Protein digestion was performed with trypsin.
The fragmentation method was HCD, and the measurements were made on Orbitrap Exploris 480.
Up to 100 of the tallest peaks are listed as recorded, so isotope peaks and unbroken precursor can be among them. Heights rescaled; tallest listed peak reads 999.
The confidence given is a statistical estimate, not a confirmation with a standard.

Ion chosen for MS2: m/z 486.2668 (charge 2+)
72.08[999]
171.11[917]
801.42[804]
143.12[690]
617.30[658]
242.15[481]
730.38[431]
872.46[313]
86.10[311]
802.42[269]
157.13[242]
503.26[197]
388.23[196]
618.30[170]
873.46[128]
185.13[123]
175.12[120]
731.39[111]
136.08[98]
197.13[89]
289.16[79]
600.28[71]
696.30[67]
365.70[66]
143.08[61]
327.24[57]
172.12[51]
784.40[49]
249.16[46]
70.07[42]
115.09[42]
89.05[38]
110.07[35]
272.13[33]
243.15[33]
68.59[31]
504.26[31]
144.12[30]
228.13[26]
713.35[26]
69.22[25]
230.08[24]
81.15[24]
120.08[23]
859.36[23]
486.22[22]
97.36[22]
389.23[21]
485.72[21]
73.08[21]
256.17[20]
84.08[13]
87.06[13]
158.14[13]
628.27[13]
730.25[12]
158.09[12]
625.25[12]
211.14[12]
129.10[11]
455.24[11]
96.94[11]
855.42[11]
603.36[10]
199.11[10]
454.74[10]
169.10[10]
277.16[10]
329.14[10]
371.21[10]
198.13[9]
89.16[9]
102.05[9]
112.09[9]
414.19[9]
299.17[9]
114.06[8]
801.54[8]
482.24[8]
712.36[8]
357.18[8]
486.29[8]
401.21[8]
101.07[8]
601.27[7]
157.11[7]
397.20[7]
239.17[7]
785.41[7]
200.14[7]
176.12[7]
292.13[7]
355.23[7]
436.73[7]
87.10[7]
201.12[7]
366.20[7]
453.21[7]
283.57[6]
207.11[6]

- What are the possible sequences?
  VAALNDVNR [0.99]

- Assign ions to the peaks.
  72.08 V immonium, 171.11 b2, 801.42 y7, 143.12 a2, 617.30 y5, 242.15 b3, 730.38 y6, 872.46 y8, 86.10 L/I immonium, 802.42 y7 iso1, 157.13 AL-CO internal, 503.26 y4, 388.23 y3, 618.30 y5 iso1, 873.46 y8 iso1, 185.13 AL internal, 175.12 y1, 731.39 y6 iso1, 289.16 y2, 600.28 y5-NH3, 365.70 y6^2+, 143.08 AA internal, 327.24 a4, 172.12 b2 iso1, 784.40 y7-NH3, 115.09 AA-CO internal, 272.13 y2-NH3, 243.15 b3 iso1, 504.26 y4 iso1, 144.12 a2 iso1, 228.13 LN internal, 713.35 y6-NH3, 230.08 ND internal, 389.23 y3 iso1, 73.08 V immonium iso1, 256.17 AAL internal, 87.06 N immonium, 158.14 AL-CO internal iso1, 158.09 y1-NH3, 329.14 NDV internal, 371.21 y3-NH3, 112.09 R-NH3 immonium, 414.19 ALND internal, 299.17 ALN internal, 357.18 y6-NH3^2+, 401.21 y7^2+, 601.27 y5-NH3 iso1, 157.11 y1-H2O, 200.14 LN-CO internal, 176.12 y1 iso1, 355.23 b4, 436.73 y8^2+, 87.10 L/I immonium iso1, 366.20 y6^2+ iso1

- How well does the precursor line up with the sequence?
  Theory gives m/z 486.2671; the error is then -0.6 ppm.